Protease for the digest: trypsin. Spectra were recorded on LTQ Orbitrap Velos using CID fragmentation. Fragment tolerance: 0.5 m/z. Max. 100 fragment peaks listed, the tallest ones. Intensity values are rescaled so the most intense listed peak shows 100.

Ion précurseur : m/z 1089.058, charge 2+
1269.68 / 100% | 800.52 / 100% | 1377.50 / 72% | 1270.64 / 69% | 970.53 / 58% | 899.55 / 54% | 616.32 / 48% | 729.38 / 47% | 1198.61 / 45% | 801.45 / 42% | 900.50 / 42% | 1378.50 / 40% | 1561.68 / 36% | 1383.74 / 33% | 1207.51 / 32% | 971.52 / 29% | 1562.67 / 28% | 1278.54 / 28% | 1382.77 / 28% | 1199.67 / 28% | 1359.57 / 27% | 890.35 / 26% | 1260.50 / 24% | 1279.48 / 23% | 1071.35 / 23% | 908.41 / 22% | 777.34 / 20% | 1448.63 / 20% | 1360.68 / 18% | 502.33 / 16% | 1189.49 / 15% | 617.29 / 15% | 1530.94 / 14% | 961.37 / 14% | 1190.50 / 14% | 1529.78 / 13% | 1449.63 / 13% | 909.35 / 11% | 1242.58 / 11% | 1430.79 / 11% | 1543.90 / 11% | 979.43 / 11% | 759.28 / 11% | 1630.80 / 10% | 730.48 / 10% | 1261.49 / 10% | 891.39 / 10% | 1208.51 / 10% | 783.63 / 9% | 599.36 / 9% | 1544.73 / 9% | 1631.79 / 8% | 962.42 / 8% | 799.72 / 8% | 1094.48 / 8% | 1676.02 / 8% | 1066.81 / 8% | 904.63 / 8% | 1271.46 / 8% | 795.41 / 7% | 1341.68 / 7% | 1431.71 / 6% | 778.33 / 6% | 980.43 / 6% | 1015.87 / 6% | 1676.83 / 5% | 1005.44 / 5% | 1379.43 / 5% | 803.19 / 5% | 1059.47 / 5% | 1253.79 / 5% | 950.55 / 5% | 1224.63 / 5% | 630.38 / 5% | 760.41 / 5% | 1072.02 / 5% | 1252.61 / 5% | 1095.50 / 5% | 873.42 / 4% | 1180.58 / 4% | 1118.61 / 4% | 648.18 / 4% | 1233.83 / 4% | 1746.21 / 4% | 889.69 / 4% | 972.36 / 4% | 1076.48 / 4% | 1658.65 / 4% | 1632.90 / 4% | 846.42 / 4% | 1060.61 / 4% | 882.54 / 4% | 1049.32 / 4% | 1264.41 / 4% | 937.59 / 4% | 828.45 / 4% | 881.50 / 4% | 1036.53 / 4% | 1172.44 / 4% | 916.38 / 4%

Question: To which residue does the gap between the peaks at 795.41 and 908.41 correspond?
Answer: Difference 113.00, in line with leucine or isoleucine (L/I) (residue mass 113.08).

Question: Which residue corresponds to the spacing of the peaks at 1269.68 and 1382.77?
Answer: Observed difference: 113.09. Matching residue: leucine or isoleucine (L/I). Residue mass: 113.08.

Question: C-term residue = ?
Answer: K, that is, lysine.

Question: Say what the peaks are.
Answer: 502.33: y5; 616.32: y6 +N; 729.38: y7 +I; 800.52: y8 +A; 899.55: y9 +V; 970.53: y10 +A; 1198.61: y12 +DL; 1269.68: y13 +A; 1382.77: y14 +I; 1529.78: y15 +F; 1630.80: y16 +T; 873.42: y17++ +D; 648.18: b7; 795.41: b8 +F; 908.41: b9 +I; 979.43: b10 +A; 1094.48: b11 +D; 1207.51: b12 +L; 1278.54: b13 +A; 1377.50: b14 +V; 1448.63: b15 +A; 1561.68: b16 +I; 881.50: y9-H2O; 882.54: y9-NH3; 1180.58: y12-H2O; 1252.61: y13-NH3; 777.34: b8-H2O; 890.35: b9-H2O; 961.37: b10-H2O; 1076.48: b11-H2O; 1189.49: b12-H2O; 1260.50: b13-H2O; 1359.57: b14-H2O; 617.29: y6 13C; 730.48: y7 13C; 778.33: b8-H2O 13C; 801.45: y8 13C; 891.39: b9-H2O 13C; 909.35: b9 13C; 962.42: b10-H2O 13C; 971.52: y10 13C; 980.43: b10 13C; 1095.50: b11 13C; 1190.50: b12-H2O 13C; 1199.67: y12 13C; 1208.51: b12 13C; 1261.49: b13-H2O 13C; 1270.64: y13 13C; 1279.48: b13 13C; 1360.68: b14-H2O 13C; 1378.50: b14 13C; 1449.63: b15 13C; 1530.94: y15 13C; 1562.67: b16 13C; 1631.79: y16 13C

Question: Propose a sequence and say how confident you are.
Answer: SGETGDTFIADLAVAINGGQLK (firm)

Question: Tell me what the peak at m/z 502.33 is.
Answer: The ion at m/z 502.33 is y5, corresponding to the last 5 residues (GGQLK), charge 1+.